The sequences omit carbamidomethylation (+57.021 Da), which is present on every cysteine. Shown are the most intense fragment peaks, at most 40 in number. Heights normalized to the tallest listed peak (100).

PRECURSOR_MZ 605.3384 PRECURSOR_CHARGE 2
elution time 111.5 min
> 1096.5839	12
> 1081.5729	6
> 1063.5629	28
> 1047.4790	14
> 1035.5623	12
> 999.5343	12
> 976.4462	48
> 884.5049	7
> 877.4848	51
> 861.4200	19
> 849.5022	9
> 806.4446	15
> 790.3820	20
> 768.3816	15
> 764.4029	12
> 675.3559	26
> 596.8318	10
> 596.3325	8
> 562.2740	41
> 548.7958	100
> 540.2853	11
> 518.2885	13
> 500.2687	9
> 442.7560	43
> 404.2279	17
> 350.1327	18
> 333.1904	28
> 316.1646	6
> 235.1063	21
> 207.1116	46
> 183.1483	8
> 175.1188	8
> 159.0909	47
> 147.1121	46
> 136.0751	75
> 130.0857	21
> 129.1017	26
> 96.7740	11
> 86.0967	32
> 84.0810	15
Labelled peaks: 84.0810 [imm K-NH3]; 86.0967 [imm L/I]; 129.1017 [y1-H2O]; 130.0857 [y1-NH3]; 147.1121 [y1]; 159.0909 [imm W]; 183.1483 [a2]; 316.1646 [y2-NH3]; 333.1904 [y2]; 404.2279 [y3]; 442.7560 [y8²⁺]; 500.2687 [y9²⁺]; 540.2853 [y10-NH3²⁺]; 548.7958 [y10²⁺]; 596.3325 [prec-H2O²⁺]; 596.8318 [prec-H2O²⁺ M+1]; 806.4446 [b8]; 877.4848 [b9]; 884.5049 [y8]; 999.5343 [y9]; 1035.5623 [a10]; 1063.5629 [b10]; 1096.5839 [y10]
Putative IDs:
#1 LPDGRPAVAWK: high, 99%
PTMs: none | Elemental formula: C56H88N16O14 | Theoretical neutral mass: 1208.6666 Da | Precursor error: -3.6 ppm | Matched intensity: 59% | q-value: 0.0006 | Neutral mass: 1208.662 Da

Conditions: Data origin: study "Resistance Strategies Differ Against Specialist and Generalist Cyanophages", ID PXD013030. Experimental condition: organism: Synechococcus; treatment: cyanophage infection. Enzyme: trypsin. MS/MS on Q Exactive, fragmentation by HCD.